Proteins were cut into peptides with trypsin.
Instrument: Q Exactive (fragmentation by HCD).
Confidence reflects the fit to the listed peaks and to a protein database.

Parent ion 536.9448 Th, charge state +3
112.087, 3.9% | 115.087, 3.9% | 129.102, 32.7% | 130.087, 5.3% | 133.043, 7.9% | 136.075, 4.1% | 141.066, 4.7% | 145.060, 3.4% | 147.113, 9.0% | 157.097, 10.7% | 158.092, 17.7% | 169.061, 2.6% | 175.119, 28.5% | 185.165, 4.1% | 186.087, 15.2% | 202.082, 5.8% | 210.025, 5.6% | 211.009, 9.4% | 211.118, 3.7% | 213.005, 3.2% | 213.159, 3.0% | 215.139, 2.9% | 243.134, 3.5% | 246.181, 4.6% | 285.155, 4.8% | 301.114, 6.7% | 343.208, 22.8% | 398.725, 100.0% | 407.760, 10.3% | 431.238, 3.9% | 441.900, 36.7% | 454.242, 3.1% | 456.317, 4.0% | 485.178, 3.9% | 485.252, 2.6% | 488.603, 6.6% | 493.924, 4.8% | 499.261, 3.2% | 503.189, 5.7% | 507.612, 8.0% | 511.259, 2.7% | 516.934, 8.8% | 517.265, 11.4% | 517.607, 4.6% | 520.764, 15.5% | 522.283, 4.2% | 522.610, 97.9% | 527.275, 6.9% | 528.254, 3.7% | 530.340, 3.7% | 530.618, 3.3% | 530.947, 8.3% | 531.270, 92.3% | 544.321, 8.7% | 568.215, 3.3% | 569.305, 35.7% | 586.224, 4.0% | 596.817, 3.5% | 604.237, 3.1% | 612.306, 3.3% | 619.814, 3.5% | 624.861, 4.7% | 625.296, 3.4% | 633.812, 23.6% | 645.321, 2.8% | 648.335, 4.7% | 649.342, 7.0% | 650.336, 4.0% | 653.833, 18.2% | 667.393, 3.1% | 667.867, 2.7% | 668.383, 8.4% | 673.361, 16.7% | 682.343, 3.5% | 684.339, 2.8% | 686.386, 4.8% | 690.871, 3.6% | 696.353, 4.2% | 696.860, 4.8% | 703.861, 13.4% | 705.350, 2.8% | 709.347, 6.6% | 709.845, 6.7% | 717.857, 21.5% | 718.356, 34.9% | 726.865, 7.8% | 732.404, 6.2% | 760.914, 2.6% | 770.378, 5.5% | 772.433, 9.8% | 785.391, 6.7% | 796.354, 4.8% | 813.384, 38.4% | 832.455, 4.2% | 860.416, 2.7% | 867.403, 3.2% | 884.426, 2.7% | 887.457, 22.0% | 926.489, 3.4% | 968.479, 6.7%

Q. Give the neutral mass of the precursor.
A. Using (m/z − 1.00728) × 3, the mass is 1607.813 Da.

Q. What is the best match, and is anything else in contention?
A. [Carbamyl]-LENRQEARPEPAR - probable, 90%

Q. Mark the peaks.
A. 398.725 is y7^2, 531.270 is prec-NH3^3, 813.384 is b6, 441.900 is y11^3, 569.305 is y5, 718.356 is y12-NH3^2, 129.102 is a1, 175.119 is y1, 633.812 is b10^2, 343.208 is y3, 717.857 is b12^2, 653.833 is y11-NH3^2, 158.092 is y1-NH3, 520.764 is b8^2, 157.097 is b1, 726.865 is y12^2, 527.275 is y9^2, 785.391 is a6, 709.845 is b12-NH3^2 isotope, 709.347 is b12-NH3^2, 285.155 is y5^2, 796.354 is b6-NH3, 112.087 is imm(R-NH3), 528.254 is internal ENRQ, 596.817 is y10-NH3^2, 682.343 is b11^2, 625.296 is b10-NH3^2, 454.242 is y4-H2O, 684.339 is b5, 884.426 is b7